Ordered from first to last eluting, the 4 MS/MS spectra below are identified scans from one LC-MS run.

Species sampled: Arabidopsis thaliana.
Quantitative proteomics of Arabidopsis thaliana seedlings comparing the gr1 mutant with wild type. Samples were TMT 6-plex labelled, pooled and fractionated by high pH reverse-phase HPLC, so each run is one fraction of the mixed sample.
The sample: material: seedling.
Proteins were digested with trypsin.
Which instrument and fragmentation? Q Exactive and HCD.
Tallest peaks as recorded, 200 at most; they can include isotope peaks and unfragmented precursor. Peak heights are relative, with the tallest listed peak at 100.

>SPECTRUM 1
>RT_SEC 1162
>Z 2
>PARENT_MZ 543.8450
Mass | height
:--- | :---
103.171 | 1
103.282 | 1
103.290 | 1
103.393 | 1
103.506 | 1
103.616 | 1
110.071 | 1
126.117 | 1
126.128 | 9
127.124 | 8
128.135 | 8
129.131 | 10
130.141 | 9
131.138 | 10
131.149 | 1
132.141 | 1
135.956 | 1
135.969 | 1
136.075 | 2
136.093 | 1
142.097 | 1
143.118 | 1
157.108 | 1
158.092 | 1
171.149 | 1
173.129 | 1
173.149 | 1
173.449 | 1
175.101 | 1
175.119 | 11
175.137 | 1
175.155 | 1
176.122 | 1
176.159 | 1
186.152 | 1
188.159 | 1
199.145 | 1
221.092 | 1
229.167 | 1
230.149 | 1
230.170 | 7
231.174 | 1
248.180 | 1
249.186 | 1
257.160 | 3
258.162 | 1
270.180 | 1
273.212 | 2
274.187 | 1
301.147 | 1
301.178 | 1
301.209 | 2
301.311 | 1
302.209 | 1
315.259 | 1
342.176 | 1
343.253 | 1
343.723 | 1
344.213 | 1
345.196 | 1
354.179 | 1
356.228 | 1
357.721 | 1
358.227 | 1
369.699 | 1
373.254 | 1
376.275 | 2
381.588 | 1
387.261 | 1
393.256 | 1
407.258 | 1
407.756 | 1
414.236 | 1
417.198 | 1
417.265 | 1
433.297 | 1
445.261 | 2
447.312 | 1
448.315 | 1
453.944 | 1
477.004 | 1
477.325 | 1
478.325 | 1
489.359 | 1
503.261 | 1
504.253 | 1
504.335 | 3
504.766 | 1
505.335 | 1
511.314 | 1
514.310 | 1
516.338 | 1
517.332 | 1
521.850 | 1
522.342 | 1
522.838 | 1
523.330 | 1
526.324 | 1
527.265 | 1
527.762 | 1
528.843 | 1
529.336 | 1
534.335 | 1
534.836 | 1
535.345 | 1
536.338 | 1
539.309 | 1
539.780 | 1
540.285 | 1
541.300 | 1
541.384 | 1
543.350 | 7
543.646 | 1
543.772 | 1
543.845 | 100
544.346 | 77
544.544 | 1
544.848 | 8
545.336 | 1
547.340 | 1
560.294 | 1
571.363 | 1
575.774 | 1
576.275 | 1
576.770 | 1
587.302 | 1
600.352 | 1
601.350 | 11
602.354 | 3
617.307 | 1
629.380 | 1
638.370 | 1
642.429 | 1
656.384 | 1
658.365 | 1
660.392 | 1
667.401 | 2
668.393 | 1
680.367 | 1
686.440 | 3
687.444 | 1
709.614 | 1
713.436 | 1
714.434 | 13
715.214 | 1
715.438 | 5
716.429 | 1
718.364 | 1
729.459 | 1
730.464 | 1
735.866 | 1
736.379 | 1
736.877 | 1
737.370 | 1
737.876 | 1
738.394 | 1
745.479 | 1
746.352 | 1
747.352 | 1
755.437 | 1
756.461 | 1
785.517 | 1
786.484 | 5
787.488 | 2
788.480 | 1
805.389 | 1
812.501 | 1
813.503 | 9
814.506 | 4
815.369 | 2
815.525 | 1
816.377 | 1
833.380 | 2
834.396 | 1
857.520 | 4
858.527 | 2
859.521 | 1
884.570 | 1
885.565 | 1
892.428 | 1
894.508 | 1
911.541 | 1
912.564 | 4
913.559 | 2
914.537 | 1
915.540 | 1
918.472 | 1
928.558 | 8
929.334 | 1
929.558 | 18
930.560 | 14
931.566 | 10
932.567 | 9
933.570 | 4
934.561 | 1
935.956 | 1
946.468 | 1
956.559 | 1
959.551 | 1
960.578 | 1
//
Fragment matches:
y_1 175.119
y_2 274.187
y_3 373.254
y_6 642.429
y_7 729.459
y_8 786.484
b_1 301.209
b_2 358.227
b_3 445.261
b_5 601.350
b_6 714.434
b_7 813.503
b_8 912.564
y_1-H2O 157.108
y_1-NH3 158.092
y_2-NH3 257.160
y_3-NH3 356.228
b_4-H2O 526.324
a_1 273.212
a_3 417.265
a_6 686.440
a_8 884.570
parent-H2O 2+ 534.836
parent 2+ 543.845
int. VV-CO 171.149
int. VV 199.145
int. VGI 270.180
cleaved tag 230.170
tag reporter 126.117
tag reporter 126.128
tag reporter 127.124
tag reporter 128.135
tag reporter 129.131
tag reporter 130.141
tag reporter 131.138
tag reporter 131.149
tag reporter M+1 132.141
y_1 M+1 176.122
cleaved tag M+1 231.174
y_2-NH3 M+1 258.162
b_1 M+1 302.209
parent 2+ M+1 544.346
parent 2+ M+2 544.848
b_5 M+1 602.354
a_6 M+1 687.444
b_6 M+1 715.438
y_7 M+1 730.464
y_8 M+1 787.488
b_7 M+1 814.506
b_8 M+1 913.559
Peptide: (+229.16)-AGSVGIVVR
Match probability: 99%

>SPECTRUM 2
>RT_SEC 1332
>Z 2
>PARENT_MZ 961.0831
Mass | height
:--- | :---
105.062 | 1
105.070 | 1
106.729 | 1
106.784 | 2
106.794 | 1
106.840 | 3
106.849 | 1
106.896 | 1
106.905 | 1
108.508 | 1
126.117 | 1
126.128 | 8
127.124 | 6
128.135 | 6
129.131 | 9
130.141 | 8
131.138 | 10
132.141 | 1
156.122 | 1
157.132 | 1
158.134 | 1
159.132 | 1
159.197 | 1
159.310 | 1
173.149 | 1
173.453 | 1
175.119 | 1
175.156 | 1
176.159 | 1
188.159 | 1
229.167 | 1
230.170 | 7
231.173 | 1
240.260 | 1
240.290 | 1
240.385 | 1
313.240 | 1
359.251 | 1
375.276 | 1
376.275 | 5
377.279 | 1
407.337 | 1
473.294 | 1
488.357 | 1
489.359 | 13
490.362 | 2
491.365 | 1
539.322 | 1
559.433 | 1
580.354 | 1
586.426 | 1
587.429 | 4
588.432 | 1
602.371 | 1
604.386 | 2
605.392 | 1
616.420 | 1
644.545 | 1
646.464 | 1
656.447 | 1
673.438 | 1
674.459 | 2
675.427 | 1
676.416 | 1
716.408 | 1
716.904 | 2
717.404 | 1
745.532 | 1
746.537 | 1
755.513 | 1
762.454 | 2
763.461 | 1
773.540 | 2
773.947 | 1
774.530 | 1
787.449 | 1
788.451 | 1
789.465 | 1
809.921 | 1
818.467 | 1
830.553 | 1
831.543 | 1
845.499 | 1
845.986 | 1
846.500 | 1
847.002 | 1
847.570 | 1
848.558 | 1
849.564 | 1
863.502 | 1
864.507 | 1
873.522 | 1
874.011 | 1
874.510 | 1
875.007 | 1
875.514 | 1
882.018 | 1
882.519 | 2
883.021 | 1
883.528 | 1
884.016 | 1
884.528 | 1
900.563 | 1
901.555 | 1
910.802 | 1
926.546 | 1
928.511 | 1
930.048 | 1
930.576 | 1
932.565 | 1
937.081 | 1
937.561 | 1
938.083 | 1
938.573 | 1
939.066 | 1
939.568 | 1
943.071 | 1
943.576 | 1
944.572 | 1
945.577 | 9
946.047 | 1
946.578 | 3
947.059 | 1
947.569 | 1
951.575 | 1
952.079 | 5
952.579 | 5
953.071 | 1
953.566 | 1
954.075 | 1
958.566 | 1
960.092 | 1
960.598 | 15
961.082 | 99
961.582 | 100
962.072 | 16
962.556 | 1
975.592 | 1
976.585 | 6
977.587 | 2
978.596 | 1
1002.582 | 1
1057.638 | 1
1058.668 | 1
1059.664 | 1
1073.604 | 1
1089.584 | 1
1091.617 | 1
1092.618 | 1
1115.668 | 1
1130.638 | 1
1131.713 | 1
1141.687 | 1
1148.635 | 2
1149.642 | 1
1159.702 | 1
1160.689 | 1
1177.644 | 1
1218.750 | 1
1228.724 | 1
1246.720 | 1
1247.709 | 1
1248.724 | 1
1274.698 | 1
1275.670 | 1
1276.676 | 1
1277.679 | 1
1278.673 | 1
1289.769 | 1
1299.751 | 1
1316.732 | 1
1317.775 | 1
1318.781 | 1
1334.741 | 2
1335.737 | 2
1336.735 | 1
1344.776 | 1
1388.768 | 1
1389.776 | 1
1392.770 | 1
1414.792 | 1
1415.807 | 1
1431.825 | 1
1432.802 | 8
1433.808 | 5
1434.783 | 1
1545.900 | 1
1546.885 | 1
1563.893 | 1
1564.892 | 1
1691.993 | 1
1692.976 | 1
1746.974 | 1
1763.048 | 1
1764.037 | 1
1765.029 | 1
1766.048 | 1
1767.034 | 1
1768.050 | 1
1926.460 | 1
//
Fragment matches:
y_1 376.275
y_2 489.359
y_3 604.386
y_4 675.427
y_5 762.454
y_6 863.502
y_7 976.585
y_8 1091.617
y_9 1148.635
y_10 1247.709
y_11 1334.741
b_1 587.429
b_2 674.459
b_4 830.553
b_5 945.577
b_6 1058.668
b_7 1159.702
b_7 2+ 580.354
b_9 1317.775
b_10 1432.802
b_10 2+ 716.904
b_11 1545.900
y_1-NH3 359.251
y_6-H2O 845.499
y_7-H2O 958.566
y_8-H2O 1073.604
y_11-H2O 1316.732
b_2-H2O 656.447
b_3-H2O 755.513
b_7-H2O 1141.687
b_8-H2O 1228.724
b_10-H2O 1414.792
a_1 559.433
a_2 646.464
a_3 745.532
a_7 1131.713
parent-H2O 2+ 952.079
parent 2+ 961.082
cleaved tag 230.170
tag reporter 126.117
tag reporter 126.128
tag reporter 127.124
tag reporter 128.135
tag reporter 129.131
tag reporter 130.141
tag reporter 131.138
tag reporter M+1 132.141
cleaved tag M+1 231.173
y_1 M+1 377.279
y_2 M+1 490.362
y_2 M+2 491.365
b_1 M+1 588.432
y_3 M+1 605.392
b_10 2+ M+1 717.404
a_3 M+1 746.537
y_5 M+1 763.461
y_6 M+1 864.507
b_5 M+1 946.578
parent-H2O 2+ M+1 952.579
parent 2+ M+1 961.582
y_7 M+1 977.587
y_7 M+2 978.596
b_6 M+1 1059.664
y_8 M+1 1092.618
y_9 M+1 1149.642
b_9 M+1 1318.781
y_11 M+1 1335.737
y_11 M+2 1336.735
b_10-H2O M+1 1415.807
b_10 M+1 1433.808
Peptide: (+229.16)-K(+229.16)SVGDLTSADLK(+229.16)
Match probability: 99%

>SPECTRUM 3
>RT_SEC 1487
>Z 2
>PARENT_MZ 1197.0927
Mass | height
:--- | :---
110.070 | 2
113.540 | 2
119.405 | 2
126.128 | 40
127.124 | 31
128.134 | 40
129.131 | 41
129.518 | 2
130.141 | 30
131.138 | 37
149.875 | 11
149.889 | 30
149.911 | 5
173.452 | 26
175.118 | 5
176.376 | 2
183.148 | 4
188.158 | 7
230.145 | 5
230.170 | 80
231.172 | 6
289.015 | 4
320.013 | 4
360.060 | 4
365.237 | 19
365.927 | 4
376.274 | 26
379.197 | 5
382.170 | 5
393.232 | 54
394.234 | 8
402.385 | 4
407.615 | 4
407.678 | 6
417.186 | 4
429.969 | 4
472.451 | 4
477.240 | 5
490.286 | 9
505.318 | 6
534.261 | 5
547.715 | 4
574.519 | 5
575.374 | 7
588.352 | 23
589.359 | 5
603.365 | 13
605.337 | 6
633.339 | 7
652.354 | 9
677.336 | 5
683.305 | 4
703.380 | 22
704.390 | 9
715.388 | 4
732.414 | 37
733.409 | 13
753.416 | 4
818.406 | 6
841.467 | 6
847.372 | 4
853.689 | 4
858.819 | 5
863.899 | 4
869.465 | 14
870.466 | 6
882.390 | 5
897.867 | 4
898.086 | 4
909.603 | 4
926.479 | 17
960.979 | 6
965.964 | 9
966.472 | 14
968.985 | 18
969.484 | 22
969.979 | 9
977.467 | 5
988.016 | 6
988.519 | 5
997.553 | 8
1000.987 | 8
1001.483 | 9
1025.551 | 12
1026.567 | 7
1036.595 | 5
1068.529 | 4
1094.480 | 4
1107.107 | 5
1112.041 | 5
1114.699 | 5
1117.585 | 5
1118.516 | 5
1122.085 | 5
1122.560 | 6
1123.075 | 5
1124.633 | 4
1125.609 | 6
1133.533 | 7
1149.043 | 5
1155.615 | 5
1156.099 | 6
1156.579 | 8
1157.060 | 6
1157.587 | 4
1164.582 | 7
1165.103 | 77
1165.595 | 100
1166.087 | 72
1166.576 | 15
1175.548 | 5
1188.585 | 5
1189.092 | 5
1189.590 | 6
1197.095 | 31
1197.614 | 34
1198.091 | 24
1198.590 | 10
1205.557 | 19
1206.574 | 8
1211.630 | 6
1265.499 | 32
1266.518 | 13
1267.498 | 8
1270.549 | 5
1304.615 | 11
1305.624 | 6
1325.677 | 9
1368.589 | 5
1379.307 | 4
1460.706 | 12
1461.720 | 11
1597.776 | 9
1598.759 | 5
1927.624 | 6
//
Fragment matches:
y_1 376.274
y_2 505.318
y_3 652.354
y_5 882.390
y_15 2+ 1000.987
b_1 393.232
b_2 490.286
b_3 603.365
b_4 732.414
b_5 869.465
b_6 926.479
b_7 1025.551
b_8 1124.633
b_10 1325.677
y_3-CH4SO 588.352
y_4-CH4SO 703.380
y_5-CH4SO 818.406
y_8-CH4SO 1205.557
y_12-CH4SO 1597.776
y_15-CH4SO 2+ 968.985
a_1 365.237
a_3 575.374
parent-NH3 2+ 1188.585
parent 2+ 1197.095
imm. H 110.070
cleaved tag 230.170
tag reporter 126.128
tag reporter 127.124
tag reporter 128.134
tag reporter 129.131
tag reporter 130.141
tag reporter 131.138
cleaved tag M+1 231.172
b_1 M+1 394.234
y_3-CH4SO M+1 589.359
y_4-CH4SO M+1 704.390
b_5 M+1 870.466
y_15-CH4SO 2+ M+1 969.484
y_15-CH4SO 2+ M+2 969.979
y_15 2+ M+1 1001.483
parent-NH3 2+ M+1 1189.092
parent-NH3 2+ M+2 1189.590
Peptide: (+229.16)-YPIEHGVVSNWDDM(+15.99)EK(+229.16)
Match probability: 99%

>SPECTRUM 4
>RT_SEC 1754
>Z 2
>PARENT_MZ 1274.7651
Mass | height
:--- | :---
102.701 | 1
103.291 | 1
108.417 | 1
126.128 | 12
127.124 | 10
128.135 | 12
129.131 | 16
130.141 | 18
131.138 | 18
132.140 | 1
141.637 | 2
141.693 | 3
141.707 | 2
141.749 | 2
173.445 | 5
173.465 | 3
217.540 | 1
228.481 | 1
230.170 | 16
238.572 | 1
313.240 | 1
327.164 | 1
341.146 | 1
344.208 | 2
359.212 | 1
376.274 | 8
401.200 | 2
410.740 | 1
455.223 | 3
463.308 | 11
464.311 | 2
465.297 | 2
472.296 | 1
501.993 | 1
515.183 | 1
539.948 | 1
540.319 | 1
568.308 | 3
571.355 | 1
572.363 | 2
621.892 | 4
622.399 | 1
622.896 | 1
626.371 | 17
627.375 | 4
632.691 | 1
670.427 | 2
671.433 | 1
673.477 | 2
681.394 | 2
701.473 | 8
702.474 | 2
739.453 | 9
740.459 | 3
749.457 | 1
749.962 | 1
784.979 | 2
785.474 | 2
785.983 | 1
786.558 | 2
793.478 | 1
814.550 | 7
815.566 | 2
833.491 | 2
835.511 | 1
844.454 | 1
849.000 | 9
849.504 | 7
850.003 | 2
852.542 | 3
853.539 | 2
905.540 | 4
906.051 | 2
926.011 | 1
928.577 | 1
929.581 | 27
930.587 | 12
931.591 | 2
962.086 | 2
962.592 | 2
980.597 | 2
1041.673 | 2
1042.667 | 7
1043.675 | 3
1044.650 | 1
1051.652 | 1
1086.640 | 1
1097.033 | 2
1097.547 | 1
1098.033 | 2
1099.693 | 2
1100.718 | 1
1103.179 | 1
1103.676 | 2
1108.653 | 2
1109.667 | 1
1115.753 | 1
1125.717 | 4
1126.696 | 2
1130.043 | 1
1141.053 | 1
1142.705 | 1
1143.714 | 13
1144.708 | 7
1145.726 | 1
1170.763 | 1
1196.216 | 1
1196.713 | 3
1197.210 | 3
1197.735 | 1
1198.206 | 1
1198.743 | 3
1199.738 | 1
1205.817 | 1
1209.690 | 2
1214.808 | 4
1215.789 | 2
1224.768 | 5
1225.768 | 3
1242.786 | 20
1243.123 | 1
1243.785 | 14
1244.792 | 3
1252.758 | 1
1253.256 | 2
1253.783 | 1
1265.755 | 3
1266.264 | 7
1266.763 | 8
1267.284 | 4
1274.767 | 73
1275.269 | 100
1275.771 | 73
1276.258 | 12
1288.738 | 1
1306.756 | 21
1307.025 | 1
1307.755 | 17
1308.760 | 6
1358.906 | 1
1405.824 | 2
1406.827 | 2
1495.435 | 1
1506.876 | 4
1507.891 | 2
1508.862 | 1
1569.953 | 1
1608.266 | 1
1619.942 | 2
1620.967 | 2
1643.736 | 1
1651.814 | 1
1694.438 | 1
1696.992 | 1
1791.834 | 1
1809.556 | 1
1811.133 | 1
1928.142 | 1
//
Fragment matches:
y_1 376.274
y_2 463.308
y_3 626.371
y_4 739.453
y_5 852.542
y_6 980.597
y_7 1051.652
y_8 1108.653
y_9 1209.690
y_10 1306.756
y_11 1405.824
y_12 1506.876
y_13 1619.942
y_16 2+ 1103.179
b_1 344.208
b_2 701.473
b_3 814.550
b_4 929.581
b_5 1042.667
b_6 1143.714
b_7 1242.786
b_8 2+ 670.427
b_10 2+ 749.457
b_11 2+ 784.979
b_12 1696.992
b_12 2+ 849.000
b_13 2+ 905.540
b_14 2+ 962.086
y_5-NH3 835.511
y_6-H2O 962.592
y_10-H2O 1288.738
b_6-H2O 1125.717
b_6-NH3 1126.696
b_7-H2O 1224.768
a_2 673.477
a_3 786.558
parent-H2O 2+ 1265.755
parent-NH3 2+ 1266.264
parent 2+ 1274.767
int. PTGA 327.164
int. PTGAQ 455.223
int. PTGAQI 568.308
cleaved tag 230.170
tag reporter 126.128
tag reporter 127.124
tag reporter 128.135
tag reporter 129.131
tag reporter 130.141
tag reporter 131.138
tag reporter M+1 132.140
y_2 M+1 464.311
y_3 M+1 627.375
b_2 M+1 702.474
y_4 M+1 740.459
b_10 2+ M+1 749.962
b_11 2+ M+1 785.474
b_12 2+ M+1 849.504
b_12 2+ M+2 850.003
y_5 M+1 853.539
b_4 M+1 930.587
b_4 M+2 931.591
b_5 M+1 1043.675
y_16 2+ M+1 1103.676
b_6 M+1 1144.708
b_7-H2O M+1 1225.768
b_7 M+1 1243.785
b_7 M+2 1244.792
parent-NH3 2+ M+1 1266.763
parent 2+ M+1 1275.269
parent 2+ M+2 1275.771
y_10 M+1 1307.755
y_10 M+2 1308.760
y_11 M+1 1406.827
y_12 M+1 1507.891
Peptide: (+229.16)-NK(+229.16)IDITVPTGAQIIYSK(+229.16)
Match probability: 99%